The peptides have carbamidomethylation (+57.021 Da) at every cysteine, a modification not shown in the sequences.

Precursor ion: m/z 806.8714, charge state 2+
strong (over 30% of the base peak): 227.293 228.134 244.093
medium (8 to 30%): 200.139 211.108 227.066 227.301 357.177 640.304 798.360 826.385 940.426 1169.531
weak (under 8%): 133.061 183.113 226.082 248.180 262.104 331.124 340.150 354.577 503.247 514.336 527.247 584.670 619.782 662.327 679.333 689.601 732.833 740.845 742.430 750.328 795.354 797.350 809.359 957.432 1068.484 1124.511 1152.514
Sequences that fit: {"INESTQNWHQLEN": 0.99}
PTMs: none
Elemental formula: C68H101N21O25
Precursor mass error: +0.3 ppm
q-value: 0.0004
Protein: Calponin-1 (CNN1, P51911)
Position in protein: 75-87
Peptide ends: one end was not made by the enzyme
Stretches of unproven order: none
Fragment ions:
  133.061 y1
  200.139 a2
  211.108 b2-NH3
  228.134 b2
  244.093 y2-H2O
  262.104 y2
  331.124 internal-NES
  340.150 b3-NH3
  357.177 b3
  503.247 y4
  527.247 b5-H2O
  619.782 b10++
  640.304 y5
  740.845 b12++
  750.328 y12++
  798.360 p-NH3++
  809.359 y6-NH3
  826.385 y6
  940.426 y7
  1068.484 y8
  1152.514 y9-NH3
  1169.531 y9

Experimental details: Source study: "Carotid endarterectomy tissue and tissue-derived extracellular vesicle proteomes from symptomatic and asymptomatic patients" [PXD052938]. Organism of origin: Homo sapiens. Protease: trypsin. Tandem mass spectra were obtained on Orbitrap Exploris 480 by means of HCD fragmentation.